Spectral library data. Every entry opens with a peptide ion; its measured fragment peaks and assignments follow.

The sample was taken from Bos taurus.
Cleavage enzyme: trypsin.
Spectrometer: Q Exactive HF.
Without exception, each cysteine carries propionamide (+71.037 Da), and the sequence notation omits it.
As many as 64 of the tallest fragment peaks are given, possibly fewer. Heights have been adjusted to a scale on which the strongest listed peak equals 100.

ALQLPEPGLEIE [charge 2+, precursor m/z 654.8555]
(313.186, 100) [b3]
(148.060, 54) [y1]
(397.208, 47) [int(EPGL)]
(657.343, 45) [y6]
(261.144, 34) [y2]
(623.304, 32) [int(PEPGLE)]
(101.071, 30) [imm(Q)]
(185.129, 20) [b2]
(426.271, 20) [b4]
(212.956, 19)
(212.978, 17)
(510.291, 16) [int(PGLEI)]
(157.134, 14) [a2]
(736.385, 13)
(183.148, 13)
(242.150, 12) [int(LQ)]
(136.075, 12)
(1048.555, 12) [b10]
(268.166, 11) [int(PGL)]
(937.926, 10)
(176.612, 10)
(102.055, 9) [imm(E)]
(197.131, 9)
(194.197, 9)
Probability: 99%